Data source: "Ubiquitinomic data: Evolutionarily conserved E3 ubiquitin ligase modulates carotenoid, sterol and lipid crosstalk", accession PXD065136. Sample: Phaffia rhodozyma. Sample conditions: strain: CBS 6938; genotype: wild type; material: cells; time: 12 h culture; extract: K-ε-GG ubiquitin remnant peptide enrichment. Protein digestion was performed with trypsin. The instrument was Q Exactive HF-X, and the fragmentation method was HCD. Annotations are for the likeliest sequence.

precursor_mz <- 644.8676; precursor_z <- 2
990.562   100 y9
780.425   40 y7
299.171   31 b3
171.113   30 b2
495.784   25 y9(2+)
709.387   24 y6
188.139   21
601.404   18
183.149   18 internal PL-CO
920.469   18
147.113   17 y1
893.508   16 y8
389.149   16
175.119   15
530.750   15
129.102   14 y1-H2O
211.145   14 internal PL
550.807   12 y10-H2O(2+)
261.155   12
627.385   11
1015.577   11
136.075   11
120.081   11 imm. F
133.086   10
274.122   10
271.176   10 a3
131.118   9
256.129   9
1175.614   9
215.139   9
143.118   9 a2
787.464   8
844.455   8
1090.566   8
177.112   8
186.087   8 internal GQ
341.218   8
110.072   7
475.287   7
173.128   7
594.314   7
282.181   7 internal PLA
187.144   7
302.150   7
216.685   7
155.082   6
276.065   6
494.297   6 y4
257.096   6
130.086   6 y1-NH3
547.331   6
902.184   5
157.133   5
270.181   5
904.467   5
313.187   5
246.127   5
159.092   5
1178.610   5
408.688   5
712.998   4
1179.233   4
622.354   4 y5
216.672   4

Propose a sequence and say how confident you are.
LGQPLASQSFIK
Match probability: 99%
Likely co-fragmented peptide: IC[+57.0215]DLAQITINK [z=2] - 261.155 (y2); 274.122 (b2); 389.149 (b3); 475.287 (y4); 787.464 (y7); 1015.577 (y9); 1175.614 (y10)